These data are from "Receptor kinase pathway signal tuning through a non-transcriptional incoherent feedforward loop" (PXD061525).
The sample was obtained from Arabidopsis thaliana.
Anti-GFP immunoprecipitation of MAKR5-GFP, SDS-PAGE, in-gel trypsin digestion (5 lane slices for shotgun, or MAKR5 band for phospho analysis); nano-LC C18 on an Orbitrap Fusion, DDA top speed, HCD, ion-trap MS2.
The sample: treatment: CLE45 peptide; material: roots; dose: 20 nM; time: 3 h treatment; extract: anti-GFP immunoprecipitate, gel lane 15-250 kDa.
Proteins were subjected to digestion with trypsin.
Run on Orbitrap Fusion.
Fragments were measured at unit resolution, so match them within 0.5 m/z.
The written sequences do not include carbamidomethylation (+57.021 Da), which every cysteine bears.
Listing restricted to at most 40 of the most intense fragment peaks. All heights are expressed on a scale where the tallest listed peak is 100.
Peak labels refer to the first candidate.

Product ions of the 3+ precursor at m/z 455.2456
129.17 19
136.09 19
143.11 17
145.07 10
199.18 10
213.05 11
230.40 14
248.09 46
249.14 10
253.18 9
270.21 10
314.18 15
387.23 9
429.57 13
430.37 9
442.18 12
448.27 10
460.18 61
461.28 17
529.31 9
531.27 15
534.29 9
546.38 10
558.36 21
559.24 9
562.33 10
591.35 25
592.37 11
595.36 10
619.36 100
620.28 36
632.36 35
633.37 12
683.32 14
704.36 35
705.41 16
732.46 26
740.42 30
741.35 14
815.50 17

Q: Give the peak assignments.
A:
136.09  imm Y
248.09  y2
253.18  b2-NH3
270.21  b2
460.18  y4
461.28  y4 iso1
531.27  y5
534.29  a4
562.33  b4
591.35  a5
619.36  b5
620.28  b5 iso1
632.36  y6
633.37  y6 iso1
732.46  b6
815.50  b7-H2O

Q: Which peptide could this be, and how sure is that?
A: IREYGITAPDTK
Certainty: 99%

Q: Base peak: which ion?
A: The identity of the m/z 619.36 peak is b5: the first 5 residues (IREYG), charge 1+.

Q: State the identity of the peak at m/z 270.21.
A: The ion observed at m/z 270.21 is b2. It represents the first 2 residues (IR), charge 1+.